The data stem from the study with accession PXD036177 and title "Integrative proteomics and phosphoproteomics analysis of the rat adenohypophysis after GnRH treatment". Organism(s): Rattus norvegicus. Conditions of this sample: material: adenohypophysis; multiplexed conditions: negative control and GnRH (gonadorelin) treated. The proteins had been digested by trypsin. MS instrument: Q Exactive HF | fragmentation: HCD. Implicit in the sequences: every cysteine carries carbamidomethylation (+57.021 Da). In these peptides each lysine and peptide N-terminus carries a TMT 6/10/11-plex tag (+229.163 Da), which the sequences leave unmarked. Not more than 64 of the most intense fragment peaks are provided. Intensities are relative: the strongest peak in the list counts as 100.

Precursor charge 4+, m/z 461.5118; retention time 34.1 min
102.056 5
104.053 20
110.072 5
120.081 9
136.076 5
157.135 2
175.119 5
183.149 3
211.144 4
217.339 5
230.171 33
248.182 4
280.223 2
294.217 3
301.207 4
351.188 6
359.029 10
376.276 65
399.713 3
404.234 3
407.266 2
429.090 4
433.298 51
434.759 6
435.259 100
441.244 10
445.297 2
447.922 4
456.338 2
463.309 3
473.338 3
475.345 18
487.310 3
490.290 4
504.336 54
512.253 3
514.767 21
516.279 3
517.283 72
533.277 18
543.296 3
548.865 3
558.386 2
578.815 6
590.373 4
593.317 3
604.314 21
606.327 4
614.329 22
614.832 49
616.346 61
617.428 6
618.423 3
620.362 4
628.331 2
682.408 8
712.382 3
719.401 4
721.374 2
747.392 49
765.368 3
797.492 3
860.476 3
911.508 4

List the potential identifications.
1. SSEAPPLVNEDVK, 0.99

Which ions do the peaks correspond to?
y1 376.276
y2 475.345
y3 590.373
y9++ 620.362
b2 404.234
b3 533.277
b4 604.314
b7 911.508
Imm-E 102.056
intact tag 230.171

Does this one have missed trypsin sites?
It has none.

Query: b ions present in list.
b2, b3, b4 and b7.

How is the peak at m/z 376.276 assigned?
The ion at m/z 376.276 is y1, corresponding to the last residue (K), charge 1+.